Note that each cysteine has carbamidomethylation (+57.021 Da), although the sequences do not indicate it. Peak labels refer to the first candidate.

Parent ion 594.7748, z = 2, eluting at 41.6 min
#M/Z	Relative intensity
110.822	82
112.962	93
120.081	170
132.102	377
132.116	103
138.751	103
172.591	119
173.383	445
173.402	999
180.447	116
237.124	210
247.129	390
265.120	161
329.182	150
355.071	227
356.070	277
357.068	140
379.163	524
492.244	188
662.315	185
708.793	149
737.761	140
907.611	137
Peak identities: 132.10 y1 | 247.13 y2 | 265.12 b2 | 379.16 b3 | 492.24 b4 | 662.32 b6-H2O | 237.12 a2 | 329.18 int(NLT) | 120.08 imm(F)
Best match: TYNLTSFDDL [0.99]
Mods: none
Formula: C53H77N11O20
Theoretical neutral mass: 1187.5346 Da
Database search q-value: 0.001
Taxon: Ferrimicrobium acidiphilum
Observed mass: 1187.535 Da
Peptide ends: one end was not made by the enzyme

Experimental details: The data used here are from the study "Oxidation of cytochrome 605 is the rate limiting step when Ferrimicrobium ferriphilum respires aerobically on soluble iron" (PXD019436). Sample species: Ferrimicrobium acidiphilum DSM 19497. Conditions of this sample: run type: fraction series; strain: DSM 19497; material: cells; fraction: basic reverse phase fraction 07. Proteins were digested with trypsin. Spectra from Orbitrap Fusion, fragmentation method HCD.